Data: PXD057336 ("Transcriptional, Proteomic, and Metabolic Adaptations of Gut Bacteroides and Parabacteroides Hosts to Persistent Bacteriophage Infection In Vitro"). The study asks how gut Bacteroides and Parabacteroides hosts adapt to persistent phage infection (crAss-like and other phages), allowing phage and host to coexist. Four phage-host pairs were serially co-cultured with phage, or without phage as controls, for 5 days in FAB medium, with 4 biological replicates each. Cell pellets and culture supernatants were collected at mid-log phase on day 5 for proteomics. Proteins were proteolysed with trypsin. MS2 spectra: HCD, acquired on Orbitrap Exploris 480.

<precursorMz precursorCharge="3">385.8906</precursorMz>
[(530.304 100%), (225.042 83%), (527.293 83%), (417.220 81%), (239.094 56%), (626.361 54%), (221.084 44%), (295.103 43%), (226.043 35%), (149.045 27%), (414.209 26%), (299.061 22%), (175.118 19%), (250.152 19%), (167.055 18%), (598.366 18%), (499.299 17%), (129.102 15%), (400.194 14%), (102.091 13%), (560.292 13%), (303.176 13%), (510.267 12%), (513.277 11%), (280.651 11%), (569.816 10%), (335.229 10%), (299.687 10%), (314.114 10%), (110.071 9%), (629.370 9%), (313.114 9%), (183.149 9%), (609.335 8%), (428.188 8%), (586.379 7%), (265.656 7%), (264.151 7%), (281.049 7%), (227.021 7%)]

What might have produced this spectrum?
1. QRELVLNQR: very high, 99%

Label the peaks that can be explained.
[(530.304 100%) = y4, (225.042 83%) = unassigned, (527.293 83%) = b4, (417.220 81%) = y3, (239.094 56%) = unassigned, (626.361 54%) = b5, (221.084 44%) = unassigned, (295.103 43%) = unassigned, (226.043 35%) = unassigned, (149.045 27%) = unassigned, (414.209 26%) = b3, (299.061 22%) = unassigned, (175.118 19%) = y1, (250.152 19%) = unassigned, (167.055 18%) = unassigned, (598.366 18%) = a5, (499.299 17%) = a4, (129.102 15%) = unassigned, (400.194 14%) = y3-NH3, (102.091 13%) = unassigned, (560.292 13%) = unassigned, (303.176 13%) = y2, (510.267 12%) = b4-NH3, (513.277 11%) = y4-NH3, (280.651 11%) = unassigned, (569.816 10%) = unassigned, (335.229 10%) = unassigned, (299.687 10%) = unassigned, (314.114 10%) = unassigned, (110.071 9%) = unassigned, (629.370 9%) = y5, (313.114 9%) = unassigned, (183.149 9%) = unassigned, (609.335 8%) = b5-NH3, (428.188 8%) = unassigned, (586.379 7%) = unassigned, (265.656 7%) = y4 2+, (264.151 7%) = b4 2+, (281.049 7%) = unassigned, (227.021 7%) = unassigned]

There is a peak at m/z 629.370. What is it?
m/z: 629.370 | Ion: y5 | Description: the last 5 residues (VLNQR), charge 1+

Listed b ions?
b3, b4 and b5.

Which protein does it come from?
Ribonuclease Y (rny, A0A139KXS6, Bacteroides intestinalis), residues 111 to 119.